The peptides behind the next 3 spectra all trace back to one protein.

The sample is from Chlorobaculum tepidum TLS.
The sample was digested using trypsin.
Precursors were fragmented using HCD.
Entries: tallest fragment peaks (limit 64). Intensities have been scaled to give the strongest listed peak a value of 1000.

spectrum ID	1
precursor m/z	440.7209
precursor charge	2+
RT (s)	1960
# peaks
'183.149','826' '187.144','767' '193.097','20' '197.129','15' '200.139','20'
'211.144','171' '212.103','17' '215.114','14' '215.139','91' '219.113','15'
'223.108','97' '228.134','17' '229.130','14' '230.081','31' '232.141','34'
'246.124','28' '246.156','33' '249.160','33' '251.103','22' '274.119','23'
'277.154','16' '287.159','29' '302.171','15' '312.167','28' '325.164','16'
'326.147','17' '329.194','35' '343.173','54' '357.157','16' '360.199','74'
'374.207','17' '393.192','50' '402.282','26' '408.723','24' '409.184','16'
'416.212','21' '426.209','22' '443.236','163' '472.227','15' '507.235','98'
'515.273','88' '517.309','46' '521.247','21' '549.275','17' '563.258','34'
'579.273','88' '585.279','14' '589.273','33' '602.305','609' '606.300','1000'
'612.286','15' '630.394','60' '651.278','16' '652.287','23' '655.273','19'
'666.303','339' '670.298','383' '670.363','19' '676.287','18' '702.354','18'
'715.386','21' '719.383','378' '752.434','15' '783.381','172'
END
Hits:
#1 TLSWM(ox)AR (95%)
Peak assignments:
mz,ion
246.156,y2
393.192,y3
579.273,y4
666.303,y5
215.139,b2
302.171,b3
229.130,y2-17
329.194,y3-64
515.273,y4-64
602.305,y5-64
715.386,y6-64
197.129,b2-18
187.144,a2
408.723,precursor-64^2+

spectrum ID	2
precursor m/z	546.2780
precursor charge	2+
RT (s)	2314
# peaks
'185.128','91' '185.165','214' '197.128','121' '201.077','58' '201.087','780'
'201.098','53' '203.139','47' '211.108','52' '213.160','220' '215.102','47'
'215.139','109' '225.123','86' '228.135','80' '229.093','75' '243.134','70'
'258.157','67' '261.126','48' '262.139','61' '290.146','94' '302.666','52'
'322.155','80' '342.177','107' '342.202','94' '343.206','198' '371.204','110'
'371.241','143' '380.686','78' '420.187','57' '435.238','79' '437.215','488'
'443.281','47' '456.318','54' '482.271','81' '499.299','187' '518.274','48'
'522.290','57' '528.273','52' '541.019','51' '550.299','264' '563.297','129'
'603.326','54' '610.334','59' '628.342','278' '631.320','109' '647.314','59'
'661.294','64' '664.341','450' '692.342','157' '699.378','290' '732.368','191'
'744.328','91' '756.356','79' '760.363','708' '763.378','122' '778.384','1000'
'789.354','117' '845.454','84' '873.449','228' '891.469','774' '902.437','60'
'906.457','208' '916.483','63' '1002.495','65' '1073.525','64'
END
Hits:
#1 AEINNLFDR (99%)
Peak assignments:
mz,ion
290.146,y2
437.215,y3
550.299,y4
664.341,y5
778.384,y6
891.469,y7
201.087,b2
420.187,y3-17
647.314,y5-17
1002.495,y8-18
201.098,internal NN-28
215.139,internal EI-28
225.123,internal EI-18
228.135,internal IN
229.093,internal NN
243.134,internal EI
342.177,internal INN
Apparently also in the isolation window: VDRPYELAEQLM(ox)R (3+, m/z 545.94): b2 215.102, y2 322.155, b3 371.204, y3 435.238, y4 563.297, b5 631.320, y5 692.342, b6 760.363, y6 763.378, b7 873.449, b9 1073.525

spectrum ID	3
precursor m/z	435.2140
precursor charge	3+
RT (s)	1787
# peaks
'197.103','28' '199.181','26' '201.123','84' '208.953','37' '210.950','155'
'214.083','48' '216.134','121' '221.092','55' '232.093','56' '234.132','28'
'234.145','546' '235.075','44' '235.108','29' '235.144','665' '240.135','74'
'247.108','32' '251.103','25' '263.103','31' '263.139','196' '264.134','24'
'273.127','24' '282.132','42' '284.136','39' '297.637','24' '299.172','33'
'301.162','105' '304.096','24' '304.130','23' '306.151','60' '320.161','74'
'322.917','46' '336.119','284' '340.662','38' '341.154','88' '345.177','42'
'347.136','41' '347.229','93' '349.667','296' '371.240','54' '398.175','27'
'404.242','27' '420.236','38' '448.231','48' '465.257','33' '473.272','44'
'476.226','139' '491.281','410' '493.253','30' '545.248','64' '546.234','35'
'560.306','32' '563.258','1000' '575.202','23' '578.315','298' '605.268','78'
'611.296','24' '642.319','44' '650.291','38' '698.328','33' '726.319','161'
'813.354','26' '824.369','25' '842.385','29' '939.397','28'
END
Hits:
#1 SGRFDYSGSISK (99%)
Peak assignments:
mz,ion
234.145,y2
347.229,y3
491.281,y5
578.315,y6
301.162,b3
448.231,b4
563.258,b5
282.132,b5^2+
726.319,b6
813.354,b7
216.134,y2-18
473.272,y5-18
560.306,y6-18
284.136,b3-17
545.248,b5-18
546.234,b5-17
273.127,b5-18^2+
398.175,b7-18^2+
939.397,b9-18
420.236,a4
698.328,a6
201.123,internal SI
214.083,internal SGS-18
232.093,internal SGS
235.108,internal FD-28
251.103,internal YS
263.103,internal FD
345.177,internal SGSI
476.226,internal GRFD

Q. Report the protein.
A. TonB-dependent receptor-related protein (CT0935, Q8KDV9).

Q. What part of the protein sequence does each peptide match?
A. SGRFDYSGSISK (213-224), TLSWMAR (309-315), AEINNLFDR (644-652).

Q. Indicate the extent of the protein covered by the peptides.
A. The protein has 675 residues and they cover 28 of them (4%).